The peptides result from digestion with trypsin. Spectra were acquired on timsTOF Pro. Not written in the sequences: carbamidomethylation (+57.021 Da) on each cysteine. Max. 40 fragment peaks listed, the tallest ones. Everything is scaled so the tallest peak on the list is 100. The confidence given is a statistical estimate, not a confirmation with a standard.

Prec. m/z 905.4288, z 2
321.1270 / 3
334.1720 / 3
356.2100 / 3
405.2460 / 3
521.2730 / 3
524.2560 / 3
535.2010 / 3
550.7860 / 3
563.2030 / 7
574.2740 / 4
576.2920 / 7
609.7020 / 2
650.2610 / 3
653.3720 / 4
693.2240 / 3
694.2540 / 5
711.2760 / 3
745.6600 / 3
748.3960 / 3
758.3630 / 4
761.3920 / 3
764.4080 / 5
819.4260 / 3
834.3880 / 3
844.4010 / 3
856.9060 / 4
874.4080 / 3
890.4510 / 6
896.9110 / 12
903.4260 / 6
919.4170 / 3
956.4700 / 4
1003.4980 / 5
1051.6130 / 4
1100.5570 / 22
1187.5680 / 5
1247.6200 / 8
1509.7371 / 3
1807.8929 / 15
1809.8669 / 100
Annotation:
550.7860 → y(9)^2
563.2030 → b(5)
890.4510 → y(7)
896.9110 → precursor-NH3^2
1003.4980 → y(8)
1100.5570 → y(9)
1247.6200 → y(10)
1509.7371 → y(12)
Rank 1: DGQDFFPLSVHYQEK [highly likely, 90%]
Modified residues: none; Elemental formula: C83H116N20O26; Backbone bonds with an ion: 5 of 14; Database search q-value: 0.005; Precursor neutral mass: 1808.843 Da; Stretches of unproven order: D1-Q3, D4-F5, S9-K15